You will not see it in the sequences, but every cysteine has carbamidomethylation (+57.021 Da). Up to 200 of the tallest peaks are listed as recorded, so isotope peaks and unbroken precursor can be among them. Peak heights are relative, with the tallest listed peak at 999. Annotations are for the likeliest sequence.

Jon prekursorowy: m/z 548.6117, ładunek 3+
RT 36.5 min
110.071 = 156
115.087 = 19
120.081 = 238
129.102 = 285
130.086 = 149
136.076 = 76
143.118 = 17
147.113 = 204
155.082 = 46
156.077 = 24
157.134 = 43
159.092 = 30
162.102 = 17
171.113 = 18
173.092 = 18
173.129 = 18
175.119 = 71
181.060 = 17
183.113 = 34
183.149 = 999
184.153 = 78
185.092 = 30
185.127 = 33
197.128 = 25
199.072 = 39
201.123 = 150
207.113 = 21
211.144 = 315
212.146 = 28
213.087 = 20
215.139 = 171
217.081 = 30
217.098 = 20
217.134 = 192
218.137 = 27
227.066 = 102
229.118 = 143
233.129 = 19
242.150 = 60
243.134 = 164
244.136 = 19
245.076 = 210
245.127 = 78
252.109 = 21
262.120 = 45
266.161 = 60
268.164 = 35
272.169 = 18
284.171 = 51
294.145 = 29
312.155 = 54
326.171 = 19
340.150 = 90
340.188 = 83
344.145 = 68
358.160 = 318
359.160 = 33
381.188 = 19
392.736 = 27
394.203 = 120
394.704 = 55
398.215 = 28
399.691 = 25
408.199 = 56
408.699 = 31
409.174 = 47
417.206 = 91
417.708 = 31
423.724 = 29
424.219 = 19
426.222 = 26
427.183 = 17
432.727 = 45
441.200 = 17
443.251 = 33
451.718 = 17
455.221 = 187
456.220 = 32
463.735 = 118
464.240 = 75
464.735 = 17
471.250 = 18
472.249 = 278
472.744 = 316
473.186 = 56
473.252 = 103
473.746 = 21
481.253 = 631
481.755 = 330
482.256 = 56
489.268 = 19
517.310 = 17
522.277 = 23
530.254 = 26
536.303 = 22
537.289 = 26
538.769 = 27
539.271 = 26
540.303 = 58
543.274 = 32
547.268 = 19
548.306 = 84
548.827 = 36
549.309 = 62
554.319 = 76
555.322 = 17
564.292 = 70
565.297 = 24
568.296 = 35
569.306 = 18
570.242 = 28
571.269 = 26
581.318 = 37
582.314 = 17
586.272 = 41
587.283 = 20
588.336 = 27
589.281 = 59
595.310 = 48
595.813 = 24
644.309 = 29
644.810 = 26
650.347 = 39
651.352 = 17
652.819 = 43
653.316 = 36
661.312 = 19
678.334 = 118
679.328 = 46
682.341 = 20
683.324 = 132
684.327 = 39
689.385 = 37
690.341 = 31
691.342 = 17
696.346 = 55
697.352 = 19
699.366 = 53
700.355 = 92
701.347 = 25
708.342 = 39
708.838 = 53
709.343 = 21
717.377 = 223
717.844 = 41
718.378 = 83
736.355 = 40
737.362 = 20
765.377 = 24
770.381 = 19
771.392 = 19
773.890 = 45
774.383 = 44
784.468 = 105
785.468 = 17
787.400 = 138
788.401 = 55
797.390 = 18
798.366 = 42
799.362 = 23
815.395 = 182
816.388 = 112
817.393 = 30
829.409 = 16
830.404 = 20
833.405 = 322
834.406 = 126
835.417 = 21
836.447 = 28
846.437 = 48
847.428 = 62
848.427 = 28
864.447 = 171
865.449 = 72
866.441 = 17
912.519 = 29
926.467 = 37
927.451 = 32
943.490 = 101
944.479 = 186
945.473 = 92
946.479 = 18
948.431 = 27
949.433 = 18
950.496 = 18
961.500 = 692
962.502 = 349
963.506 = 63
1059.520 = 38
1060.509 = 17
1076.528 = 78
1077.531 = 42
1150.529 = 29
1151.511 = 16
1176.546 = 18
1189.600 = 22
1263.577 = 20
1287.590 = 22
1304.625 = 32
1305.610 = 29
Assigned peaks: y1+ +K 147.11; y2+ +H 284.17; y3+ +N 398.22; y4+ +R 554.32; y5+ +Y 717.38; y6+ +F 864.45; y6++ 432.73; y7+ +P 961.50; y7++ 481.25; y8+ +D 1076.53; y8++ 538.77; y9+ +L 1189.60; y9++ 595.31; y10+ +D 1304.63; y10++ 652.82; y12++ +LE 773.89; b2+ +PL 211.14; b3+ +E 340.19; b5+ +DL 568.30; b6+ +D 683.32; b8+ +PF 927.45; y1-H2O+ 129.10; y1-NH3+ 130.09; y2-H2O+ 266.16; y3-NH3+ 381.19; y4-H2O+ 536.30; y4-NH3+ 537.29; y5-NH3+ 700.36; y6-NH3+ 847.43; y6-NH3++ 424.22; y7-NH3+ 944.48; y7-NH3++ 472.74; y8-NH3++ 530.25; y10-NH3++ 644.31; y11-H2O++ 708.34; y11-NH3++ 708.84; y12-NH3++ 765.38; a2+ 183.15; a5+ 540.30; int DP-CO 185.09; int DL-CO 201.12; int DP 213.09; int LE-CO 215.14; int ED-CO 217.08; int PF-CO 217.13; int ED-H2O 227.07; int DL 229.12; int LE 243.13; int ED 245.08; int PF 245.13; int NH 252.11; int LDP 326.17; int LED-H2O 340.15; int DLD 344.15; int LED 358.16; int DLDP 441.20; int EDLD 473.19; int PFYR 564.29; int PFYRN 678.33; int PFYRNH 815.40; imm(H) 110.07; imm(F) 120.08; imm(Y) 136.08; a2+ iso1 184.15; b2+ iso1 212.15; int PF-CO iso1 218.14; int LE iso1 244.14; int LED iso1 359.16; y7++ iso1 481.76; y7++ iso2 482.26; y8++ iso1 539.27; y4+ iso1 555.32; int PFYR iso1 565.30; y9++ iso1 595.81; y10-NH3++ iso1 644.81; y10++ iso1 653.32; b6+ iso1 684.33; y11-NH3++ iso1 709.34; y5+ iso1 718.38; y6-NH3+ iso1 848.43; y6+ iso1 865.45; y7+ iso1 962.50; y7+ iso2 963.51; y8+ iso1 1077.53
Sequences that fit: {"PLEDLDPFYRNHK": 0.99}
Mods: none | Monoisotopic mass: 1642.8104 Da | Error: +1.8 ppm | Share of listed intensity explained: 66% | Bonds covered: 12 of 12 | Neutral mass: 1642.813 Da | Residues whose order the peaks leave open: none

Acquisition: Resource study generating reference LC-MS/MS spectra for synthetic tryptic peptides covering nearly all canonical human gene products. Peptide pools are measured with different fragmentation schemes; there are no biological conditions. The technique used to fragment the peptides was HCD. These are synthetic peptides, not a digest.